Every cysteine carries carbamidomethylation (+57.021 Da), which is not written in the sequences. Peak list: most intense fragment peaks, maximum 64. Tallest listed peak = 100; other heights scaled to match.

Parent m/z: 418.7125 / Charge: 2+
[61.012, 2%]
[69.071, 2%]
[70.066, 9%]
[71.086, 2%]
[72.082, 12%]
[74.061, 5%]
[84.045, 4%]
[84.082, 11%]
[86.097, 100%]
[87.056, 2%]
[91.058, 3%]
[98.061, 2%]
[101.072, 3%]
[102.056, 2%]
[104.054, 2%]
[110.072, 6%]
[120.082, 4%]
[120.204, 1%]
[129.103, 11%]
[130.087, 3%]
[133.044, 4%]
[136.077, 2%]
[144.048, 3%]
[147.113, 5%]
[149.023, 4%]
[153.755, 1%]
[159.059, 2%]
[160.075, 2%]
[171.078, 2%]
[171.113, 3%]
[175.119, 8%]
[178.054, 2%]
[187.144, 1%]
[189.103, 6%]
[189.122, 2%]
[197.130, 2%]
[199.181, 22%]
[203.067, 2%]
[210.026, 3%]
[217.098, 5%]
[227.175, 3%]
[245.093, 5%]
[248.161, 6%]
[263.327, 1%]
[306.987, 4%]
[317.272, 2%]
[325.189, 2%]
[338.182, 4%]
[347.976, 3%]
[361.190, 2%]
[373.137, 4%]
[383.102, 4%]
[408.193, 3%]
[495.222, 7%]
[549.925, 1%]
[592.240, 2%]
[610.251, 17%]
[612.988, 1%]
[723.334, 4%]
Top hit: LLDSCTK
Confidence: almost certain, 99%
Close rivals: -
Elemental formula: C34H61N9O13S | Calculated monoisotopic mass: 835.4110 Da | Share of listed intensity explained: 60% | Backbone bonds with an ion: 6 of 6 | From protein: T-complex protein 1 subunit delta (Cct4, P80315) | Species: Mus musculus | Neutral mass: 835.410 Da | Termini: one end was not made by the enzyme
Interpreted peaks:
y1+	147.113
y2+	248.161
y3+	408.193
y4+	495.222
y5+	610.251
y6+	723.334
b2+	227.175
y1-H2O+	129.103
y1-NH3+	130.087
y5-H2O+	592.240
a2+	199.181
int(DS)	203.067
immonium T	74.061
immonium K-NH3	84.082
immonium L/I	86.097
immonium C(cam)	133.044

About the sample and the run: The sample analysed here came from Mus musculus. Sample details: material: testis; genotype: wild type; extract: PDCD5 immunoprecipitate. Digestion was done with trypsin. The measurements were made on Q Exactive Plus. These are deconvoluted peaks, so an ion of higher charge, the precursor included, can appear at its 1+ m/z.